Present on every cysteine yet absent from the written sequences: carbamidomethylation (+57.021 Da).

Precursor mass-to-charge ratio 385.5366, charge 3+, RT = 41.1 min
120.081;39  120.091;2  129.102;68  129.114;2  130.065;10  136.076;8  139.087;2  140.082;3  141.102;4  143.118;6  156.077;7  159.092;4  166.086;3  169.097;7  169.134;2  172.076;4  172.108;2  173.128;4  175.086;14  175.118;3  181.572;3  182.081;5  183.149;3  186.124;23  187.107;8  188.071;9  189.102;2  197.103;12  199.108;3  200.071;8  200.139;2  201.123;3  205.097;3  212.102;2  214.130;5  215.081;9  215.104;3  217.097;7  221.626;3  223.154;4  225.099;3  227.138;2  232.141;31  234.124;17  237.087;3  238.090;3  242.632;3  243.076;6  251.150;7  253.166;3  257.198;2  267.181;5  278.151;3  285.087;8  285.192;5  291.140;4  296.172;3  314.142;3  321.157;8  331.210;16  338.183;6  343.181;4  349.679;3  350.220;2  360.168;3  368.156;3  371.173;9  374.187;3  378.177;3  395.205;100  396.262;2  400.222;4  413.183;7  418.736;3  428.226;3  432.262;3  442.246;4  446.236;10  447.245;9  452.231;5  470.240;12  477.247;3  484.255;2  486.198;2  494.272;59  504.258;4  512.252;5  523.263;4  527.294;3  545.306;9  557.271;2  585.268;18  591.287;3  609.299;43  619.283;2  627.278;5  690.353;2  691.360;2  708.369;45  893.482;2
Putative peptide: NFGKVDVGRY (99%)
Calculated monoisotopic mass: 1153.5880 Da; Mass error: -0.0 ppm; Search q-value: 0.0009; Precursor neutral mass: 1153.588 Da
Matched peaks: 120.081 [Imm-F], 129.114 [Imm-R], 136.076 [Imm-Y], 182.081 [y1], 186.124 [int GK], 187.107 [int VD-CO], 205.097 [int FG], 214.130 [int GR], 215.104 [int VD], 234.124 [a2], 285.192 [int GKV], 321.157 [y2-NH3], 338.183 [y2], 378.177 [y3-NH3], 395.205 [y3], 400.222 [int GKVD], 418.736 [y7^2], 428.226 [int DVGR], 432.262 [int FGKV], 447.245 [y8^2], 477.247 [y4-NH3], 494.272 [y4], 591.287 [y5-H2O], 609.299 [y5], 690.353 [y6-H2O], 708.369 [y6], 893.482 [y8]

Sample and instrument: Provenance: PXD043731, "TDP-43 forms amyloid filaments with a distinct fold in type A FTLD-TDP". The sample derives from Homo sapiens. The study determines cryo-EM structures of assembled TDP-43 filaments from prefrontal cortex of individuals with type A FTLD-TDP. Mass spectrometry of the sarkosyl-insoluble, pronase-treated filament fraction was used to identify post-translational modifications of assembled TDP-43. The two runs are STAGE-tip fractions of chymotryptic digests; there is no control group. Proteins were cut into peptides with chymotrypsin. Fragmentation: HCD; instrument: Orbitrap Eclipse.